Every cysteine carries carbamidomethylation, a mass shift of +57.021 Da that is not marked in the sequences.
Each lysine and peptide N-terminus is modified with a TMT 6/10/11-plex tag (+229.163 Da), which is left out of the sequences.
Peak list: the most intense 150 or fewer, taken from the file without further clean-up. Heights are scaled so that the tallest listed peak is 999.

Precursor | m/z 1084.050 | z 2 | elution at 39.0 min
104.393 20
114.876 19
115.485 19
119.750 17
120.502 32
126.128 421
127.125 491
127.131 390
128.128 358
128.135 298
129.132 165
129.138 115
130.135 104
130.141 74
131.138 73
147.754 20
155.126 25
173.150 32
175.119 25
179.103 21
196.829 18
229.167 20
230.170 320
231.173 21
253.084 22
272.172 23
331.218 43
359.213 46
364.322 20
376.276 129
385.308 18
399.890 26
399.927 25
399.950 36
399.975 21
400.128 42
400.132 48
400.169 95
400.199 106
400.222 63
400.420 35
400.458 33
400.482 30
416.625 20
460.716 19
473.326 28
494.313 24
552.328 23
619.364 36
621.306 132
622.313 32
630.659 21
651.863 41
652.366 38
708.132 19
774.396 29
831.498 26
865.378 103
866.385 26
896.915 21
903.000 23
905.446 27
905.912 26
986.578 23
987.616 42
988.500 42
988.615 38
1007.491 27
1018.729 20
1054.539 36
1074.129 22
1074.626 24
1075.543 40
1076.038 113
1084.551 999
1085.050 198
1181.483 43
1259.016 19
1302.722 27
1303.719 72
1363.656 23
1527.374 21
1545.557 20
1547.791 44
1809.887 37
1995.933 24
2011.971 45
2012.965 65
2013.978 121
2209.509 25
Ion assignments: 126.128 reporter ion, 127.125 reporter ion, 127.131 reporter ion, 128.128 reporter ion, 128.135 reporter ion, 129.132 reporter ion, 129.138 reporter ion, 130.135 reporter ion, 130.141 reporter ion, 131.138 reporter ion, 230.170 whole tag, 231.173 whole tag+i, 331.218 a1, 359.213 b1, 376.276 y1, 619.364 y3, 621.306 b3, 622.313 b3+i, 651.863 y9²⁺, 652.366 y9²⁺+i, 865.378 b5, 866.385 b5+i, 987.616 y6, 988.615 y6+i, 1075.543 precursor-NH3²⁺, 1302.722 y9
Interpretation: EFDEDAEDRLVNEK
Match probability: 99%
Matched intensity: 52%; Bonds covered: 6 of 13; Precursor neutral mass: 2166.085 Da; Order not shown by the fragments: F2-D3, E4-D5, A6-D8, R9-V11, N12-E13

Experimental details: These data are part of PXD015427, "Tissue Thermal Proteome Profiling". The analysed material came from Rattus norvegicus. The proteins underwent trypsin digestion. Acquisition details: instrument Q Exactive, fragmentation HCD.